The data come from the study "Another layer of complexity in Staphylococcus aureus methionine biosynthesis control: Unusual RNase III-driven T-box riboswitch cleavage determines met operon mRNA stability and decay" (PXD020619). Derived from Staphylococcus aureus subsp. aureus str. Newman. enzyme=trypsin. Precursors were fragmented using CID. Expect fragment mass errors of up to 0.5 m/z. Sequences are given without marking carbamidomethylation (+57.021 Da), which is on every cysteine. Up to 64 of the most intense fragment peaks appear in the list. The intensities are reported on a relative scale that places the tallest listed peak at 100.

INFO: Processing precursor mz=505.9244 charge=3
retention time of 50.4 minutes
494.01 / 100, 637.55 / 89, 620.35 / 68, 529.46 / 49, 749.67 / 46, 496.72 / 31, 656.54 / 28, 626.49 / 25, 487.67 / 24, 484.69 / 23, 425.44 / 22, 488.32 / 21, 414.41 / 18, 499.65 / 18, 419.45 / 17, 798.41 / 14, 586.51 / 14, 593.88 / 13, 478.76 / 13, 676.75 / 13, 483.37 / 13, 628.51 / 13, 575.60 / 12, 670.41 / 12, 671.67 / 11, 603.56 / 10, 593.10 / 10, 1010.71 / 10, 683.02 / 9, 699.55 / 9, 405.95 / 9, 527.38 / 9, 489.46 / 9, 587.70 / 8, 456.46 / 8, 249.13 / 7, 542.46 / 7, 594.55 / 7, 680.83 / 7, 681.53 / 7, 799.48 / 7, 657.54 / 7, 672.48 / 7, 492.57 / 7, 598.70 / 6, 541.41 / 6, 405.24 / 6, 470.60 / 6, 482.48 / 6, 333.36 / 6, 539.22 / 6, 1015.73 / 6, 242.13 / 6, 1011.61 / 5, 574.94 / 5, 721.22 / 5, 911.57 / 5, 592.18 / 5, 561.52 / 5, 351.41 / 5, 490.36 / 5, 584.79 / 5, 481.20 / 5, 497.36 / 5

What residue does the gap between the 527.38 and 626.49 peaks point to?
Gap of 99.11 observed, consistent with residue mass 99.07 for valine (V).

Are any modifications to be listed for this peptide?
Yes; a heavy SILAC label on K13.

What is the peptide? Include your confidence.
YLSHPEYVAVDSK[Label:13C(6)15N(2)] - 0.99

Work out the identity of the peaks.
ion	m/z
y2	242.13
a2	249.13
b4-H2O	483.37
y5	527.38
y11^2	620.35
y6	626.49
b11^2	637.55
y12^2	676.75
b12^2	681.53

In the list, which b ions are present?
b11 and b12.

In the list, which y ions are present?
y2, y5, y6, y11 and y12.

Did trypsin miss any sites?
Zero.

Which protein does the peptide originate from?
DEAD-box ATP-dependent RNA helicase CshB (cshB, A0A0H3KGR0), residues 199 to 211.